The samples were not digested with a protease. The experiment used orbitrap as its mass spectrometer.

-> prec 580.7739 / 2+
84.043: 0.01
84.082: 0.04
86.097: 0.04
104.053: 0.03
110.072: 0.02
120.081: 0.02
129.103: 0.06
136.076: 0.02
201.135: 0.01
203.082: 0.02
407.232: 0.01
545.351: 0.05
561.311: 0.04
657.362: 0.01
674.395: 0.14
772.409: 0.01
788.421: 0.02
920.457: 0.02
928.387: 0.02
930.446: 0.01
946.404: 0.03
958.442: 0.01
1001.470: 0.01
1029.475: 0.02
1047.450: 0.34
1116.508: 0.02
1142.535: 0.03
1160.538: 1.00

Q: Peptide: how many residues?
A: It has 9 residues.

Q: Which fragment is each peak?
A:
545.351: y4
674.395: y5 +E
920.457: y7 +MD
928.387: b7
657.362: y5-NH3
772.409: y6-NH3
84.043: a1
1160.538: parent
86.097: imm. L/I
104.053: imm. M

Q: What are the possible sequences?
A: [Gln->pyro-Glu]-QEMDERRTI [0.99]

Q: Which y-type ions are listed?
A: y4, y5 and y7.